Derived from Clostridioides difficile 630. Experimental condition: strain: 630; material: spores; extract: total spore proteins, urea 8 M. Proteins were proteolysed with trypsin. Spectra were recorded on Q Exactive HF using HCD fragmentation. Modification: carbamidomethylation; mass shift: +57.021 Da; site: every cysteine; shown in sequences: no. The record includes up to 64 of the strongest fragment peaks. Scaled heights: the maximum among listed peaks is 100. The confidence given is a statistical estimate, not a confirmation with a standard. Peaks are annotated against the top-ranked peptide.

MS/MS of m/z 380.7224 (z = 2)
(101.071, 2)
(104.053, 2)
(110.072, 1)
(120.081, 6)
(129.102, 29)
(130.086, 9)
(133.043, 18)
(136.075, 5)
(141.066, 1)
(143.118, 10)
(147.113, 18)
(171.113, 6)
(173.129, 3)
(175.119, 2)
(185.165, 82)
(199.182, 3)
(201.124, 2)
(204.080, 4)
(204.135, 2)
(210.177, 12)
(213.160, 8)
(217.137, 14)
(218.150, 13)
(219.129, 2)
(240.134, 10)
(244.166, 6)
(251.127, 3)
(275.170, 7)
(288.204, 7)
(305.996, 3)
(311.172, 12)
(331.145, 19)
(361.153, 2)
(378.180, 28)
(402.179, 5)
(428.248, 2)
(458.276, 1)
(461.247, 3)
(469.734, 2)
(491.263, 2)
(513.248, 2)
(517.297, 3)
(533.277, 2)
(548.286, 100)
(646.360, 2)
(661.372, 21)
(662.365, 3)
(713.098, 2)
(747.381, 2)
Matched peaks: y1 = 147.113; y2 = 218.150; y3 = 378.180; y4 = 491.263; y5 = 548.286; y6 = 661.372; b2 = 213.160; y1-H2O = 129.102; y1-NH3 = 130.086; y2-NH3 = 201.124; y3-NH3 = 361.153; a2 = 185.165; internal-IG-CO = 143.118; internal-IG = 171.113; internal-GLC = 331.145; internal-GLCA = 402.179; immonium C(cam) = 133.043
Best match: VIGLCAK (99%)
PTMs: only the fixed ones
Molecular formula: C33H61N9O9S
Calculated mass: 759.4313 Da
Intensity explained: 74%
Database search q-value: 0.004
Observed mass: 759.430 Da
Specificity: one end was not made by the enzyme